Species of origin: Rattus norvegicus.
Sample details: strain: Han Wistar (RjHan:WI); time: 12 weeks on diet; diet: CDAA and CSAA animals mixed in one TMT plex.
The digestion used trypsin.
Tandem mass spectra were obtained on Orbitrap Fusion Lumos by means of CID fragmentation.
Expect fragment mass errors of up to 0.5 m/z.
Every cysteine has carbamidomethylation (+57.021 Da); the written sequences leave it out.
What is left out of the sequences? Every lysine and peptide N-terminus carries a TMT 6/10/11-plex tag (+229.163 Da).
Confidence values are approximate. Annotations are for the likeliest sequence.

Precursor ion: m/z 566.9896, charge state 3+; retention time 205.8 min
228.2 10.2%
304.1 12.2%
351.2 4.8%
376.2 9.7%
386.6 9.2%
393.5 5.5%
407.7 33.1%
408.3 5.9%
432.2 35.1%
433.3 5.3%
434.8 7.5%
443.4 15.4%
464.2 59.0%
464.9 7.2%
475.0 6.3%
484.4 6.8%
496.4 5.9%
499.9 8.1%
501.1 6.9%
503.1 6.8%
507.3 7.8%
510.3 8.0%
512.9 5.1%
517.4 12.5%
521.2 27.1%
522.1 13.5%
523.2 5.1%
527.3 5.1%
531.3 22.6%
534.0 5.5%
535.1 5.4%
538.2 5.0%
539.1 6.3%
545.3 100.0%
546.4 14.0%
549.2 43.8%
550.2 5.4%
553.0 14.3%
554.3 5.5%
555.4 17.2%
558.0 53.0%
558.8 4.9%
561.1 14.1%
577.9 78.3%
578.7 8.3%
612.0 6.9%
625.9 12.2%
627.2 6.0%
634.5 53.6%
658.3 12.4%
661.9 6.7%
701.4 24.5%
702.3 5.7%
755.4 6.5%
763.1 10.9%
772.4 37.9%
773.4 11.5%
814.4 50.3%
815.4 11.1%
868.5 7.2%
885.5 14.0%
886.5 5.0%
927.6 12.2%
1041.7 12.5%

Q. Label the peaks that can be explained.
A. y2 +ER = 304.1, y3 +Q = 432.2, y4 +I = 545.3, y5 +I = 658.3, y6 +N = 772.4, y6++ = 386.6, y7 +I = 885.5, y7++ = 443.4, y8++ +I = 499.9, b4 = 701.4, b5 +I = 814.4, b5++ = 407.7, b6 +I = 927.6, b6++ = 464.2, b7 +N = 1041.7, b7++ = 521.2, b8++ +I = 577.9, b9++ +I = 634.5, b11++ +QE = 763.1, y4-H2O = 527.3, y6-NH3 = 755.4, y7-NH3 = 868.5, b3-H2O = 554.3, y9-H2O++ or b3-NH3 = 555.4, precursor-H2O+++ = 561.1, y3 M+1 = 433.3, y4 M+1 = 546.4, b4 M+1 = 702.3, y6 M+1 = 773.4, b5 M+1 = 815.4, y7 M+1 = 886.5

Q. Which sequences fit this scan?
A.
- VDQEIINIIQER - confident, 99%

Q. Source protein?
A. NADH dehydrogenase [ubiquinone] 1 beta subcomplex subunit 10 (Ndufb10, A6HCX0), residues 98 to 109.